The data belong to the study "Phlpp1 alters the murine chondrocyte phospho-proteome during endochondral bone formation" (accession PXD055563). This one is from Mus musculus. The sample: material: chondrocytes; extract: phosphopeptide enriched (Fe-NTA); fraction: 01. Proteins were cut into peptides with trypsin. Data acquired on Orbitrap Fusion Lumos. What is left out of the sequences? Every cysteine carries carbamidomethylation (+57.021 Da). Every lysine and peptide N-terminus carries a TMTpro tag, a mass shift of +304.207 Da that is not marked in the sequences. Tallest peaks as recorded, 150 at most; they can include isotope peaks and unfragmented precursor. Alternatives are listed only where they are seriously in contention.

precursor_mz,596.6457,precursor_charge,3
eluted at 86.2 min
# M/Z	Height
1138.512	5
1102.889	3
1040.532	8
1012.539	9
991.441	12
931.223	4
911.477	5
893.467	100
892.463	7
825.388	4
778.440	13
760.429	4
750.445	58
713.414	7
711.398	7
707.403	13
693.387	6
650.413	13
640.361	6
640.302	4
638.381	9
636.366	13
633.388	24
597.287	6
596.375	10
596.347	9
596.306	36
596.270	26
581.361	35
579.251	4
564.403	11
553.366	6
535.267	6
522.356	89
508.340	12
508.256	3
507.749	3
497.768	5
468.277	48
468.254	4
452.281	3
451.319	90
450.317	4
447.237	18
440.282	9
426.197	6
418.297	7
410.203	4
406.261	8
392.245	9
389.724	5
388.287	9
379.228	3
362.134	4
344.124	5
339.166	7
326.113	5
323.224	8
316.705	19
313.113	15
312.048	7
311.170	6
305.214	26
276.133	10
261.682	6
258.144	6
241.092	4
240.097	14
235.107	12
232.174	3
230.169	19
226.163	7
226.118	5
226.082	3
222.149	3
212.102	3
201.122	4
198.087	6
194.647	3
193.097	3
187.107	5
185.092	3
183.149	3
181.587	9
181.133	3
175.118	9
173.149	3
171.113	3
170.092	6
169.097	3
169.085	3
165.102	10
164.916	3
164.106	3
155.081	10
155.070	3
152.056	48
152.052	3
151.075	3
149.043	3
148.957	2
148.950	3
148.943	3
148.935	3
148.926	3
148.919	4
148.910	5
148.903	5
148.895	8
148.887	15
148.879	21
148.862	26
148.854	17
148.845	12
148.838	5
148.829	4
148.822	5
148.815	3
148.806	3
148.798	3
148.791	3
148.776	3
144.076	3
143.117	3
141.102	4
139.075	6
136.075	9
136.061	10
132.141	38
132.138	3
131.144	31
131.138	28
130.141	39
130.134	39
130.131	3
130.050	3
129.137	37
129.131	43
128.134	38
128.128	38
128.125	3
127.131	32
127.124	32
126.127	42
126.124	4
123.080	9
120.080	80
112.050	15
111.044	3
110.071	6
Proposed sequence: YLGS[Phospho]ADFQAK (99%)
Modifications: phosphorylation on S4 | Monoisotopic mass: 1786.9152 Da | Share of listed intensity explained: 55% | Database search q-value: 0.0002 | Precursor neutral mass: 1786.915 Da
Assigned peaks: b6-H3PO4 893.467; y1 451.319; y2 522.356; Imm-F 120.080; b1 468.277; tag reporter 129.131; tag reporter 126.127; tag reporter 130.134; tag reporter 130.141; tag reporter 128.128; tag reporter 132.141; tag reporter 128.134; tag reporter 129.137; b2 581.361; tag reporter 127.124; tag reporter 127.131; tag reporter 131.144; tag reporter 131.138; cleaved tag 305.214; y3-NH3 633.388; b4-H3PO4 707.403; y3 650.413; b5-H3PO4 778.440; b6 991.441; int. FQ 276.133; a1 440.282; Imm-Y 136.075; b3 638.381; b7-H3PO4 1040.532; y1(2+) 226.163; a2 553.366; y2(2+) 261.682; b7 1138.512; tag reporter 126.124; int. LG-CO 143.117; int. LG 171.113; tag reporter 132.138; tag reporter 130.131; tag reporter 128.125